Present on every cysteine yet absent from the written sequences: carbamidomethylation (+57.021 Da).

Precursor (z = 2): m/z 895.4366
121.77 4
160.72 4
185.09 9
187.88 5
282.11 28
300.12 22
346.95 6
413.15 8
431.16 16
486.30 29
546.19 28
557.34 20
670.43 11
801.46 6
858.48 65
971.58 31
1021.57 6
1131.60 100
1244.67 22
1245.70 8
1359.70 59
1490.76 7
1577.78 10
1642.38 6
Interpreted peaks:
mz,ion
486.30,y4
557.34,y5 +A
670.43,y6 +I
801.46,y7 +M
858.48,y8 +G
971.58,y9 +L
1131.60,y10 +C
1244.67,y11 +I
1359.70,y12 +D
1490.76,y13 +M
1577.78,y14 +S
300.12,b3 +DPS
431.16,b4 +M
546.19,b5 +D
282.11,b3-H2O
413.15,b4-H2O
185.09,a2
Top candidate: DPSMDICLGMIAPLTR
Reliability: 0.99
Other candidates: none in contention
Bond coverage: 11 of 15
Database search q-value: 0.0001
Observed mass: 1788.859 Da

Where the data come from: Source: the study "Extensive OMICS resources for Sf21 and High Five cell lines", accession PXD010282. Species in the dataset: Spodoptera frugiperda and Trichoplusia ni. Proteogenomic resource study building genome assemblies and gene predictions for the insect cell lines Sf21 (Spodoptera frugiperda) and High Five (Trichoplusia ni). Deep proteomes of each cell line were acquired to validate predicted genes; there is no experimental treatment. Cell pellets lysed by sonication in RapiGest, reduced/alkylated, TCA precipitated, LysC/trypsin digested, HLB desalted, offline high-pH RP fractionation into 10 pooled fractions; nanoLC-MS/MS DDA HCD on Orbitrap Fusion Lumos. Recorded for this sample: strain: High Five; material: cells; extract: tryptic peptides, high pH reversed-phase prefractionated; method: MaxQuant Andromeda peak list, HCD FTMS. Protein cleavage by trypsin. Fragment peaks have been charge-reduced to 1+ wherever their charge could be determined.